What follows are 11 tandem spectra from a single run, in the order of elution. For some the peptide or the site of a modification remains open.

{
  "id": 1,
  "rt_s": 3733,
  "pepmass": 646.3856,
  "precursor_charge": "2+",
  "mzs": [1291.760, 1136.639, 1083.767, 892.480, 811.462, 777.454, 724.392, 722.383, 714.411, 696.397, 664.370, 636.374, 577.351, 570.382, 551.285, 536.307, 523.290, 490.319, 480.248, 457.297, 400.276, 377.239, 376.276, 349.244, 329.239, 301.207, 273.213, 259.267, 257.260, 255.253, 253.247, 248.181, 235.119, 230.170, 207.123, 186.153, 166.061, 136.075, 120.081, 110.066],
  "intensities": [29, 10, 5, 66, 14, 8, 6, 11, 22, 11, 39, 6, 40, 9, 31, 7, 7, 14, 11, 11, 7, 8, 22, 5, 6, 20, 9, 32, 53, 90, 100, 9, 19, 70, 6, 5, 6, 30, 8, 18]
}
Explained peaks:
y1 +K[+229.1629] 376.28
y3 +GC 536.31
y4 +W 722.38
b1 +[+229.1629]-A 301.21
b2 +V 400.28
b3 +G 457.30
b4 +I 570.38
a1 273.21
p 1291.76
tag ion 230.17
Shortlist:
1) [+229.1629]-AVGIWGCK[+229.1629], very likely, 85%
Precursor neutral mass: 1290.757 Da

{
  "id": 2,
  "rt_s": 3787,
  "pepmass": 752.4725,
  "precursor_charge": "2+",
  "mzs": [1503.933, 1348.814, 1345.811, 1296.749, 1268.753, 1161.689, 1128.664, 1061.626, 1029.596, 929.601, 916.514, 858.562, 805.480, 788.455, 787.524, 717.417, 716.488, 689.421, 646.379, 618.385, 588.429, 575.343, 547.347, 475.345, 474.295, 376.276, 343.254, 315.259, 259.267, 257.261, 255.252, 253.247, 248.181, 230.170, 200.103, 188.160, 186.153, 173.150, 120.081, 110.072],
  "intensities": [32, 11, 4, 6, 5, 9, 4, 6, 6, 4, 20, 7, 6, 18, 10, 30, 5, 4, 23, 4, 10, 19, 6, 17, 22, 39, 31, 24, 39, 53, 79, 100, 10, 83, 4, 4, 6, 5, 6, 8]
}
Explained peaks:
y1 +K(tmt) 376.28
y2 +V 475.35
y3 +L 588.43
y4 +Q 716.49
y5 +A 787.52
y6 +A 858.56
y7 +A 929.60
y9 +MT 1161.69
b1 +(tmt)-I 343.25
b2 +M 474.30
b3 +T 575.34
b4 +A 646.38
b5 +A 717.42
b6 +A 788.46
b7 +Q 916.51
b8 +L 1029.60
b9 +V 1128.66
a1 315.26
a3 547.35
a4 618.39
a5 689.42
p 1503.93
tag ion 230.17
Shortlist:
1) (tmt)-IMTAAAQLVK(tmt), near certain, 99%
Chemical formula: C62[13C]8H124N14[15N]2O17S
Monoisotopic mass: 1502.9260 Da
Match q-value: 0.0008
Protein: Aminoaldehyde dehydrogenase 2, peroxisomal (AMADH2, Q93YB2)
Precursor neutral mass: 1502.930 Da

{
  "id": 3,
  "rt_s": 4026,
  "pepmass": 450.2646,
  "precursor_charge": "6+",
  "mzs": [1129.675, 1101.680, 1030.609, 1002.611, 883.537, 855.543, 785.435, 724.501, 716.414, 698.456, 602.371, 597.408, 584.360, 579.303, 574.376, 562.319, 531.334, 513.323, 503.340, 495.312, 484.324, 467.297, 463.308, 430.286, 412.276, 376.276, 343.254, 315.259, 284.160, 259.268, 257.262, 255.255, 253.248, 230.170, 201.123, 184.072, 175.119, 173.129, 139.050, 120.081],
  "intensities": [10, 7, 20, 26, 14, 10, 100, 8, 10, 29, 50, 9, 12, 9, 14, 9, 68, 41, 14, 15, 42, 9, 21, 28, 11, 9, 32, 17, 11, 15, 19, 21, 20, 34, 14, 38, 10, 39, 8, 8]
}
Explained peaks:
y1 +K(tmt) 376.28
y2 +S 463.31
b1 +(tmt)-L 343.25
b6 883.54
b7 +F 1030.61
b8 +V 1129.68
a1 315.26
a6 855.54
a7 1002.61
a8 1101.68
imm(F) 120.08
tag ion 230.17
Shortlist:
1) (tmt)-LRPGVMFVVPAGHPFVN(deam)IASK(tmt) selected as M+1, toss-up, 50%
2) (tmt)-LRPGVMFVVPAGHPFVNIASK(tmt) selected as M+2, long shot, 10%
The extra dalton could be deamidation or an isotope peak.
Precursor neutral mass: 2695.544 Da (M+1 peak)

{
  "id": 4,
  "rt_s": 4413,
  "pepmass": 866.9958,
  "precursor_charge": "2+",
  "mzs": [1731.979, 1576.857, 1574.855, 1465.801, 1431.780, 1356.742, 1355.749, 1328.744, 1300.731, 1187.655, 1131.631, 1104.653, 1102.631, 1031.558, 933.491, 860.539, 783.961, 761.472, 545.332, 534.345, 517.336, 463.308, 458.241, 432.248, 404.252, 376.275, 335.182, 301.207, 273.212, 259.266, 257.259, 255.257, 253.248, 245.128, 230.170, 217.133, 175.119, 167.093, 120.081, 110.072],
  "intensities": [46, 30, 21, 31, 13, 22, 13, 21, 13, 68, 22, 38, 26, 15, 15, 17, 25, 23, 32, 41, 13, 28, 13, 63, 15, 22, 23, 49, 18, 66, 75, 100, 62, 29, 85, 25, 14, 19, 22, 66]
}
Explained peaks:
y1 +R 175.12
y11 1187.66
y12 +L 1300.73
y13 +M 1431.78
b1 +(tmt)-A 301.21
b2 +M 432.25
b3 +L 545.33
a1 273.21
a2 404.25
a3 517.34
p 1731.98
imm(F) 120.08
tag ion 230.17
Shortlist:
1) (tmt)-AMLPVSGINIAFNR selected as M+1, likely, 80%
Precursor neutral mass: 1731.977 Da (M+1 peak)

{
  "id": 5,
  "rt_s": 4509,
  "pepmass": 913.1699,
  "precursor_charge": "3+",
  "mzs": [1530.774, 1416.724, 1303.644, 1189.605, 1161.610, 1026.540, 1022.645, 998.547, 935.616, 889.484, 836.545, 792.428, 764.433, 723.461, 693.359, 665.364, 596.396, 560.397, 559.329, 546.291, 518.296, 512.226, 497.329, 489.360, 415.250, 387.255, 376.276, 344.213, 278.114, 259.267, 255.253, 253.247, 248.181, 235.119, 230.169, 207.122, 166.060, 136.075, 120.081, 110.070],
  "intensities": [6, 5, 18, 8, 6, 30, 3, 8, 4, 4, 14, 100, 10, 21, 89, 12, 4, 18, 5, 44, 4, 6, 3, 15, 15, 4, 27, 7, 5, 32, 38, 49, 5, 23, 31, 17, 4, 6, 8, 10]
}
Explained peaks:
y1 +K(tmt) 376.28
y2 +L 489.36
y3 +A 560.40
y4 +Y 723.46
y5 +I 836.55
y6 +V 935.62
y7 +S 1022.65
b1 +(tmt)-N 344.21
b2 +A 415.25
b3 +M 546.29
b4 +F 693.36
b5 +V 792.43
b6 +P 889.48
b7 +H 1026.54
b8 +Y 1189.61
b9 +N 1303.64
b10 +L 1416.72
b11 +N 1530.77
a2 387.26
a3 518.30
a4 665.36
a5 764.43
a7 998.55
a8 1161.61
internal PH-CO 207.12
internal PH 235.12
internal YN 278.11
internal PHYN 512.23
imm(H) 110.07
imm(F) 120.08
imm(Y) 136.08
tag ion 230.17
Shortlist:
1) (tmt)-NAMFVPHYNLNANSVIYALK(tmt), likely, 75%
Precursor neutral mass: 2736.488 Da

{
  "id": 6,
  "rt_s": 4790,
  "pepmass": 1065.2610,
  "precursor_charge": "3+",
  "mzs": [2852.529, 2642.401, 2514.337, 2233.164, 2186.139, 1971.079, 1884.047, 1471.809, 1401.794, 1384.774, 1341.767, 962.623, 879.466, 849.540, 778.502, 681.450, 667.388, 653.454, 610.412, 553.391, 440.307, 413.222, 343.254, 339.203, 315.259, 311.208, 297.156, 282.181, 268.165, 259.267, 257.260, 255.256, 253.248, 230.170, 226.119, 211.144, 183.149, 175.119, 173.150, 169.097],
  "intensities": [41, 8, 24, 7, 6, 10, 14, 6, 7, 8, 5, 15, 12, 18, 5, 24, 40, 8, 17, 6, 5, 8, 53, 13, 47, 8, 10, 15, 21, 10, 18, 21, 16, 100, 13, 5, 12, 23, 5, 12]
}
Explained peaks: none
Shortlist: not identified
Precursor neutral mass: 3192.761 Da

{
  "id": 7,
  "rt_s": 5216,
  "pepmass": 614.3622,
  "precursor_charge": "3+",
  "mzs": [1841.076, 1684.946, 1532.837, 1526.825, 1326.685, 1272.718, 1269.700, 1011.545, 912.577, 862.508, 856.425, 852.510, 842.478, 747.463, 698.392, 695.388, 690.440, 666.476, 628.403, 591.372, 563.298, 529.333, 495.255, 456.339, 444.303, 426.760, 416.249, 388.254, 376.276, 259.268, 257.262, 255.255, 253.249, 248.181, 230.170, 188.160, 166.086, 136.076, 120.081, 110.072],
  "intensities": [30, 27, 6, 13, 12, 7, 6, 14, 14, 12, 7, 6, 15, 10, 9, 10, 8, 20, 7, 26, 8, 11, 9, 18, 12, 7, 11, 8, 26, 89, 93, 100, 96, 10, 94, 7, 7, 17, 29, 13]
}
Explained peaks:
y1 +K(tmt) 376.28
b1 +(tmt)-W 416.25
b2 +L 529.33
b3 +V 628.40
b6 +FVD(na) 1011.55
a1 388.25
p 1841.08
imm(F) 120.08
tag ion 230.17
Shortlist:
1) (tmt)-WLVFVDNVIQK(tmt) with a sodium ion in place of a proton (+21.982 Da); the site is not settled, toss-up, 40%
Precursor neutral mass: 1840.065 Da

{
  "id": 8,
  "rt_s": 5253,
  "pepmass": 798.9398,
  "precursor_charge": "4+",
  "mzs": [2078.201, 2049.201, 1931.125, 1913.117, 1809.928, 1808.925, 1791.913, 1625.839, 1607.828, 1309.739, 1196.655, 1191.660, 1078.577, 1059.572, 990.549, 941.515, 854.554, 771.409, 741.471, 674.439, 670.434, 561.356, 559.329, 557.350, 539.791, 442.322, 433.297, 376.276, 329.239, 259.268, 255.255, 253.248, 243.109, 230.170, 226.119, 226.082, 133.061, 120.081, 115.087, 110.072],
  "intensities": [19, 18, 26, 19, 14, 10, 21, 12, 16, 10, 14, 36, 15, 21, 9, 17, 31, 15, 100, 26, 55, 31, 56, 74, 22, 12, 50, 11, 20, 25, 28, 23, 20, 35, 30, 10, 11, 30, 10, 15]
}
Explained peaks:
y1 +N 133.06
b1 +(tmt)-V 329.24
b2 +L 442.32
b3 +D 557.35
b4 +L 670.43
b5 +A 741.47
b6 +I 854.55
b16 1931.13
b17 +F 2078.20
y2-H2O 243.11
b16-H2O 1913.12
imm(F) 120.08
tag ion 230.17
Shortlist:
1) (tmt)-VLDLAIPVNRPGQLQSFLLSGNQNQQN, very likely, 90%
Chemical formula: C137[13C]4H231N40[15N]O43
Monoisotopic mass: 3191.7254 Da
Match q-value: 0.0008
Precursor neutral mass: 3191.730 Da
Termini: one end was not made by the enzyme

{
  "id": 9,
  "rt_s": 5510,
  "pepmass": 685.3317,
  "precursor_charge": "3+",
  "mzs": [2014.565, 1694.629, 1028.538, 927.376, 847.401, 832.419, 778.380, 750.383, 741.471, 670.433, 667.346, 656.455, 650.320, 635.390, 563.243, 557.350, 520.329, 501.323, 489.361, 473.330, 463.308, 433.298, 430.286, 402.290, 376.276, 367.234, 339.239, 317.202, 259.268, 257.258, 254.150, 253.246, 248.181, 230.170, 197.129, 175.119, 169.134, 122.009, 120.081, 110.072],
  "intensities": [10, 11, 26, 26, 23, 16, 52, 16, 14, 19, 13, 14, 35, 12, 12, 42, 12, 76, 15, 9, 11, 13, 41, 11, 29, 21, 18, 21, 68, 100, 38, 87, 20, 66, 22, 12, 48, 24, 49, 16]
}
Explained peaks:
y1 +R 175.12
y5 563.24
y8 +GLV 832.42
y10 +PV 1028.54
b1 +[+229.1629]-S 317.20
b2 +L 430.29
b3 +A 501.32
b4 +C[+45.9877] 650.32
b5 +Q 778.38
b6 +C[+45.9877] 927.38
a2 402.29
a3 473.33
a5 750.38
internal PVG 254.15
internal PVGL 367.23
tag ion 230.17
Shortlist:
1) [+229.1629]-SLAC[+45.9877]QC[+45.9877]VPVGLVVGT[-18.0106]C[+45.9877]R, toss-up, 40%
Precursor neutral mass: 2052.973 Da

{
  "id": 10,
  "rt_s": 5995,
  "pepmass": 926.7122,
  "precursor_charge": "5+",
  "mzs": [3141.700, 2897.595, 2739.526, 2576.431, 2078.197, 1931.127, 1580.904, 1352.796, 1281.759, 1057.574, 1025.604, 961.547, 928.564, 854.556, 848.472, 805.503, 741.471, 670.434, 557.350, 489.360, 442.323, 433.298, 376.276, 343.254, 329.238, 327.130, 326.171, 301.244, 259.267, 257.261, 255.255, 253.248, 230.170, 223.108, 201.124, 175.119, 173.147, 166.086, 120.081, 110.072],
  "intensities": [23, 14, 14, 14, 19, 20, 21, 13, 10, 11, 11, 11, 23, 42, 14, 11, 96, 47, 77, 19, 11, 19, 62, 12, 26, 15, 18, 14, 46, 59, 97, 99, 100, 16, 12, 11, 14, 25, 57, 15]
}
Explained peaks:
y1 +K(tmt) 376.28
y2 +I 489.36
y6 928.56
b7 1281.76
b8 +A 1352.80
b10 +VE 1580.90
b17 2576.43
b18 +Y 2739.53
imm(F) 120.08
tag ion 230.17
Shortlist:
1) (tmt)-SFLPSK(tmt)YAVEMSSAVYK(tmt)YWVFTDQALPNDLIK(tmt) selected as M+2, likely, 70%
2) (tmt)-SFLPSK(tmt)YAVEMSSAVYK(tmt)YWVFTDQ(deam)ALPNDLIK(tmt) selected as M+1, long shot, 20%
The extra dalton could be deamidation or an isotope peak.
Precursor neutral mass: 4628.525 Da (M+2 peak)

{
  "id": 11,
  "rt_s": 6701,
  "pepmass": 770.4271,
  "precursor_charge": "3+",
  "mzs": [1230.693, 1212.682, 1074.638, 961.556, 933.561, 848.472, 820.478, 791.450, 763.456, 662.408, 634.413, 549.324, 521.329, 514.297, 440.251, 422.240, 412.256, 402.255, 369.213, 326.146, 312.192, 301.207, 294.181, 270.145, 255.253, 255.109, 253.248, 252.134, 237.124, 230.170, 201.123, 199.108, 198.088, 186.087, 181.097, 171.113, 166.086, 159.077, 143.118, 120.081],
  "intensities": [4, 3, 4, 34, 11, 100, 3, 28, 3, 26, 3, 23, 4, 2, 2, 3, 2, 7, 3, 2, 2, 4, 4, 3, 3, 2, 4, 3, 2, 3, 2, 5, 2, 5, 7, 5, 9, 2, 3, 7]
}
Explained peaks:
y1 +F 166.09
y2 +A 237.12
b1 +(tmt)-A 301.21
b2 +T 402.26
b3 +F 549.32
b4 +L 662.41
b5 +E 791.45
b6 +G 848.47
b7 +I 961.56
b8 +I 1074.64
b10-H2O 1230.69
a3 521.33
a4 634.41
a5 763.46
a6 820.48
a7 933.56
internal GI-CO 143.12
internal SA 159.08
internal GI 171.11
internal PT-H2O 181.10
internal GQ 186.09
internal PT 199.11
internal IS 201.12
internal LPT-H2O 294.18
internal LPT 312.19
internal PTLG 369.21
internal PTLGA 440.25
imm(F) 120.08
tag ion 230.17
Shortlist:
1) (tmt)-ATFLEGIISSLPTLGAGQSAF, near certain, 99%
Chemical formula: C103[13C]4H170N23[15N]O32
Monoisotopic mass: 2308.2518 Da
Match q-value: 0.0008
Precursor neutral mass: 2308.259 Da
Termini: one end was not made by the enzyme

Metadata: Sample origin: Lathyrus oleraceus subsp. oleraceus. Recorded for this sample: material: seed protein isolate. Digestion was done with trypsin. Acquired on Q Exactive.